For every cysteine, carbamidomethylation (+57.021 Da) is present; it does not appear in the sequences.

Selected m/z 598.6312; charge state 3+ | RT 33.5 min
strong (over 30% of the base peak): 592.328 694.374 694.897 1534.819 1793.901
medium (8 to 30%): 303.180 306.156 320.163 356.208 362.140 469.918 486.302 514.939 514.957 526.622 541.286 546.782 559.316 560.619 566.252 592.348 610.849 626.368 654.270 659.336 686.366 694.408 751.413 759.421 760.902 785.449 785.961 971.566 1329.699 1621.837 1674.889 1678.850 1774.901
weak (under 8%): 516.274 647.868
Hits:
1. DGSFGFPDRQKPTWR	0.90
Modified residues: none | Precursor mass error: +4.0 ppm | Intensity explained: 45% | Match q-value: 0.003 | Observed mass: 1792.872 Da
Matched peaks: 971.566: y7, 592.328: y9^2, 694.374: y11^2, 1534.819: y12, 1621.837: y13, 1678.850: y14, 541.286: y4-H2O, 1793.901: parent

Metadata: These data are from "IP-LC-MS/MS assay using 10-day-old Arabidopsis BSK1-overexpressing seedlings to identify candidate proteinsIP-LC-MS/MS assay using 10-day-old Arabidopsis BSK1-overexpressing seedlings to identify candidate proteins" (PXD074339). The sample comes from Arabidopsis thaliana. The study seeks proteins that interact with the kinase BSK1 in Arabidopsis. Recorded for this sample: material: seedlings; time: 10 days; extract: anti-GFP immunoprecipitation. The protein sample was treated with trypsin for digestion. Acquisition details: instrument timsTOF Pro, fragmentation CID.